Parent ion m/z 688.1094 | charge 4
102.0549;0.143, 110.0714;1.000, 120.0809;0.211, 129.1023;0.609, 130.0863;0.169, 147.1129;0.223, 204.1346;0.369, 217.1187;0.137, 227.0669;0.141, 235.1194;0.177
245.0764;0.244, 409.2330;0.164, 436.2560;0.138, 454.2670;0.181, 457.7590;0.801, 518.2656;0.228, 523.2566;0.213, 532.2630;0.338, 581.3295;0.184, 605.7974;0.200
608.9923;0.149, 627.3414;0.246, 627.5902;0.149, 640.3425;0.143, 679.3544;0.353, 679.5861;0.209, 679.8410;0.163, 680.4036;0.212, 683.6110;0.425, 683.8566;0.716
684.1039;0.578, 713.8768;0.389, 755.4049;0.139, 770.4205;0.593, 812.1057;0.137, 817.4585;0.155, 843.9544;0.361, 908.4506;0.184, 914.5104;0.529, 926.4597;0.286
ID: EDAGLKTPNHFLFVEHPHVYTLGK (prob. 99%)
Modifications: none; Chemical formula: C128H189N33O35; Monoisotopic mass: 2748.4024 Da; Matched intensity: 84%; Cleavages seen: 14 of 23; Protein's organism: Cellulophaga lytica
Peak annotations:
110.0714  imm H
457.7590  y8(2+)
683.8566  precursor-NH3(4+)
129.1023  y1-H2O
770.4205  y13(2+)
684.1039  precursor-NH3(4+) 13C
914.5104  y8
683.6110  precursor-H2O(4+)
713.8768  y12(2+)
204.1346  y2
843.9544  y14(2+)
532.2630  b10(2+)
926.4597  b9
245.0764  b2
147.1129  y1
523.2566  b10-H2O(2+)
680.4036  y6
120.0809  imm F
605.7974  b11(2+)
908.4506  b9-H2O
581.3295  y5
235.1194  int. HP
130.0863  y1-NH3
409.2330  y7(2+)
817.4585  y7
102.0549  a1
640.3425  y11(2+)
227.0669  b2-H2O
755.4049  y19(3+)
812.1057  y21(3+)

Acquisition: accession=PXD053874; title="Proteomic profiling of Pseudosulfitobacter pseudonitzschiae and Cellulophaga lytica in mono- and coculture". Species listed for the study: Cellulophaga lytica and Pseudosulfitobacter pseudonitzschiae. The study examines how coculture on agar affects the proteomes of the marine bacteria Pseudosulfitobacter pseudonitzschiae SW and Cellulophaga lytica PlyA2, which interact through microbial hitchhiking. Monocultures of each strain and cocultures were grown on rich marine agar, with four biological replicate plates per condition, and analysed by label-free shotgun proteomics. The proteins had been digested by trypsin. Fragmentation: HCD; instrument: Orbitrap Exploris 480.